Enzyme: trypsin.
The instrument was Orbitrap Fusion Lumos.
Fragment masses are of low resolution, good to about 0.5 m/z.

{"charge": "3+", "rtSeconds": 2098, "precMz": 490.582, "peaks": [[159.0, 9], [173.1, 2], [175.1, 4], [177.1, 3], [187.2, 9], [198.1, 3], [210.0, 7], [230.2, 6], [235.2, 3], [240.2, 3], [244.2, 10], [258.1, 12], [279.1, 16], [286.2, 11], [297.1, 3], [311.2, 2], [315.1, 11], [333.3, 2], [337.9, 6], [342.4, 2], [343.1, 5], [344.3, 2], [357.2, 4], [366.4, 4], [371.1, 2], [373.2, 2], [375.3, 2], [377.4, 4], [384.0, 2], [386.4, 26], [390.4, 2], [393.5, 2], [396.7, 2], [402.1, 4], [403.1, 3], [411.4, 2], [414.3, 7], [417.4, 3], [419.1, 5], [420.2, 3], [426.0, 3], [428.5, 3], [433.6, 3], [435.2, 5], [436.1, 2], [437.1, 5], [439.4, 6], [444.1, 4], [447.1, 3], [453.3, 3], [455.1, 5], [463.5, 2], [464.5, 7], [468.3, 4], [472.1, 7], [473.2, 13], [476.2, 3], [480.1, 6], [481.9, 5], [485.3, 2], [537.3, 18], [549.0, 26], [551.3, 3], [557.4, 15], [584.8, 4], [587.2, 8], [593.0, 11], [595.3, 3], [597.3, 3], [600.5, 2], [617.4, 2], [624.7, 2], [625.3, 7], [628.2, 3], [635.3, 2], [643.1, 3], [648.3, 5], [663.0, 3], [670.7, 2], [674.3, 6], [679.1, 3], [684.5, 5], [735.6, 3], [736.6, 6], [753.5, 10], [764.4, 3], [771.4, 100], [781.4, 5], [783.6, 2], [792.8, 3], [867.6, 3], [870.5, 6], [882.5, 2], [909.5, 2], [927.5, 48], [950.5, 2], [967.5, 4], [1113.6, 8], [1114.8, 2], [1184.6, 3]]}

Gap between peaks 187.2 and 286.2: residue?
The step is 99.0; valine (V) has residue mass 99.1 and matches it.

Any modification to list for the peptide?
No, none to report.

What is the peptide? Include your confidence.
{"ADVAWGVPHGFWK": "99%"}

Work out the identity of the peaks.
333.3 -> y2; 537.3 -> y4; 674.3 -> y5; 771.4 -> y6; 386.4 -> y6^2; 870.5 -> y7; 927.5 -> y8; 1113.6 -> y9; 557.4 -> y9^2; 1184.6 -> y10; 593.0 -> y10^2; 187.2 -> b2; 286.2 -> b3; 357.2 -> b4; 549.0 -> y9-NH3^2; 258.1 -> a3 or y6^3; 159.0 -> imm(W); 1114.8 -> y9 M+1

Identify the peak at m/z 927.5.
Identity of m/z 927.5: y8 - the last 8 residues (GVPHGFWK), charge 1+.

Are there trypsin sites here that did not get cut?
Zero.